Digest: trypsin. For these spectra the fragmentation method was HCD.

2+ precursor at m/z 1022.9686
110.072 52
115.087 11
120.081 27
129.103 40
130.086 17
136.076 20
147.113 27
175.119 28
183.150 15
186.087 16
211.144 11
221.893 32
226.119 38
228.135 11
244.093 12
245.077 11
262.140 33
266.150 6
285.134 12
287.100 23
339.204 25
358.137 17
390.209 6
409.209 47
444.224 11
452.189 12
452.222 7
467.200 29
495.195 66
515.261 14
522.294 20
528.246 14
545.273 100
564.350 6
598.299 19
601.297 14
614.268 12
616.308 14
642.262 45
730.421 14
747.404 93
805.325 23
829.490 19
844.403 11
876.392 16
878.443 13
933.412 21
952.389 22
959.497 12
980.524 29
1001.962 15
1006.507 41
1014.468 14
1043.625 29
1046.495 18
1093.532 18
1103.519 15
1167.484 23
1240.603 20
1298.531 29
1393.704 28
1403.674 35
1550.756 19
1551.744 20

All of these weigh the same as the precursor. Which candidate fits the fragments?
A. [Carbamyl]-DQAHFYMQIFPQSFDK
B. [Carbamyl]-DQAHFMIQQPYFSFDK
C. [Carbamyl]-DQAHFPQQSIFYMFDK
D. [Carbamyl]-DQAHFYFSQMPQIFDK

Chosen: D ([Carbamyl]-DQAHFYFSQMPQIFDK).

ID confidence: very high, 99%
Assigned peaks: imm. H 110.072, imm. F 120.081, y1-H2O+ 129.103, y1-NH3+ 130.086, imm. Y 136.076, y1+ 147.113, int(PQ) 226.119, y2+ 262.140, int(HF) 285.134, b2+ 287.100, int(PQI) 339.204, b3+ 358.137, y3+ 409.209, a4+ 467.200, b4+ 495.195, y4+ 522.294, int(PQIFD) 601.297, a5+ 614.268, b5+ 642.262, y6+ 747.404, b6+ 805.325, y13++ 844.403, y7+ 878.443, b7+ 952.389, y8+ 1006.507, y9+ 1093.532, b9+ 1167.484, y10+ 1240.603, b10+ 1298.531, y11+ 1403.674, y12+ 1550.756